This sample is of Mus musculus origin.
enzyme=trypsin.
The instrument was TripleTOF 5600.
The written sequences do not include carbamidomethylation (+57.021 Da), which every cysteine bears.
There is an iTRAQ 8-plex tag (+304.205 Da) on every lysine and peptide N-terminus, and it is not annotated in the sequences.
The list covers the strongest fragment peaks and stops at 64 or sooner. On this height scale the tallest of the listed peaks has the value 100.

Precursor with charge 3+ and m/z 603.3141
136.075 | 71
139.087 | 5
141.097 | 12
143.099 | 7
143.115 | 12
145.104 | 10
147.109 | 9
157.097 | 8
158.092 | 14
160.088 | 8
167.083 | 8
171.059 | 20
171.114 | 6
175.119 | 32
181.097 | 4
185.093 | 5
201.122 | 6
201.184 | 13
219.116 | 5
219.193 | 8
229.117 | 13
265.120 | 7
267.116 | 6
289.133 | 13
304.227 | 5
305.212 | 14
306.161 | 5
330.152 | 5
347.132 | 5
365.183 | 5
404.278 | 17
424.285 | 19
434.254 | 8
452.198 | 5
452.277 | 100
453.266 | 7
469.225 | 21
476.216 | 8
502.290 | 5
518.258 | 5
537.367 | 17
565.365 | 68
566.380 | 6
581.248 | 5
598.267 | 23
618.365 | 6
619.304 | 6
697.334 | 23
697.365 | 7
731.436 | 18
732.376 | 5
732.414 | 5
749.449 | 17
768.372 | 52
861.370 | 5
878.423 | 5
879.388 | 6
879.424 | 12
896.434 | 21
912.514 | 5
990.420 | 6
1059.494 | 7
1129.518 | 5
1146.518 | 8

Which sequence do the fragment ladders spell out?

Charge 3+ and m/z 603.3141 put the neutral mass of the precursor at 1806.920 Da.

The y-ion series, read from the C-terminus, with a start of 19.018 (water plus a proton):
y1 175.119: +156.101 = R
y2 306.161: +131.042 = M
y3 469.225: +163.064 = Y
y4 598.267: +129.042 = E
y5 697.334: +99.067 = V
y6 768.372: +71.038 = A
y7 896.434: +128.062 = Q
y8 1059.494: +163.060 = Y
y9 1146.518: +87.024 = S
The gap from the last y ion to the whole peptide (MH+) is 661.41, which corresponds to residues not identified by this step

b ladder, read from the N-terminal end, beginning with a proton (1.007):
b1 452.277: +451.270 = F with the terminal +304.21
b2 565.365: +113.088 = L/I
b4 749.449: +184.084 = tentatively P + S, order unknown
b5 912.514: +163.065 = Y

Between the cleavages of b 565.365 and y 1146.518, by the precursor mass: 97.05 = P

Match: FLPSYQAVEYMR, calculated mass 1806.928 Da. The ladders do not distinguish L from I.

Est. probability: 99%
Fragment ions: 452.277 [b1]; 136.075 [imm Y]; 565.365 [b2]; 768.372 [y6]; 175.119 [y1]; 598.267 [y4]; 697.334 [y5]; 896.434 [y7]; 469.225 [y3]; 424.285 [a1]; 731.436 [b4-H2O]; 749.449 [b4]; 537.367 [a2]; 305.212 [cleaved tag]; 158.092 [y1-NH3]; 289.133 [y2-NH3]; 229.117 [int. VE]; 167.083 [int. PS-H2O]; 476.216 [int. PSYQ]; 1146.518 [y9]; 157.097 [int. PS-CO]; 1059.494 [y8]; 171.114 [int. AV]; 201.122 [int. VE-CO]; 878.423 [y7-H2O]; 912.514 [b5]; 185.093 [int. PS]; 306.161 [y2]; 452.198 [y3-NH3]